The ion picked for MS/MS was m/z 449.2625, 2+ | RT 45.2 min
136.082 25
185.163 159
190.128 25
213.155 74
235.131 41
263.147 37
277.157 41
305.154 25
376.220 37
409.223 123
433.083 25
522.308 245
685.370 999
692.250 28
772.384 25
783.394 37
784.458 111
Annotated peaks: 409.223 y3, 522.308 y4, 685.370 y5, 376.220 b3, 185.163 a2, 277.157 internal-YI
Candidate: LVYISFR (0.99)
PTMs: none | Elemental formula: C44H68N10O10 | Calculated monoisotopic mass: 896.5120 Da | Error: -1.7 ppm | Bond coverage: 3 of 6 | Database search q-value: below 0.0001 | Neutral mass: 896.510 Da | Order not shown by the fragments: L1-V2, S5-R7

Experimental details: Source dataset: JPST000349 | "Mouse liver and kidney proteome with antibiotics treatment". The analysed material came from Mus musculus. Proteins were cut into peptides with trypsin. Instrument for these spectra: TripleTOF 5600.